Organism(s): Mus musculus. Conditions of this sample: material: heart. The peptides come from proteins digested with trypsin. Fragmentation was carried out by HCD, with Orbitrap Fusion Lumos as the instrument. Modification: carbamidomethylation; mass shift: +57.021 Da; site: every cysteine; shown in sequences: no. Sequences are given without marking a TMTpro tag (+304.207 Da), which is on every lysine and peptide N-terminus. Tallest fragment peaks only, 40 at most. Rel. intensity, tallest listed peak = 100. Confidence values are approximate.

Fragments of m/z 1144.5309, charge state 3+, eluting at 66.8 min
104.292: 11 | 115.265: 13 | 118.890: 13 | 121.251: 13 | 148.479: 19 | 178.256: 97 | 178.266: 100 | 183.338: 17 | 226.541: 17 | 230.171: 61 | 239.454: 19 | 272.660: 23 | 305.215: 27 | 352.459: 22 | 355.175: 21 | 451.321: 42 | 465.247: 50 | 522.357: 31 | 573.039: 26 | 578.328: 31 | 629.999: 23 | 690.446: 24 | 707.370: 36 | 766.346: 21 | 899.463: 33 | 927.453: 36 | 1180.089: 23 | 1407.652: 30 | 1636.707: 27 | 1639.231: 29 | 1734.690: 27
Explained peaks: y1 +K 451.32 | y2 +A 522.36 | y4 +PA 690.45 | b1 +C 465.25 | b2 +L 578.33 | b3 +E 707.37 | b5 +GY 927.45 | b9 1407.65 | a5 899.46 | cleaved tag 305.22
Possible identities: {"CLEGYFGFEQCQGCRPCACGPAAK": "90%"}
Mods: only the fixed ones
Theoretical neutral mass: 3430.5635 Da
Precursor mass error: +2.2 ppm
Matched intensity: 35%
Bond coverage: 8 of 23
Observed mass: 3430.571 Da
Stretches of unproven order: G4-Y5, F6-E9, Q10-G20, P21-A22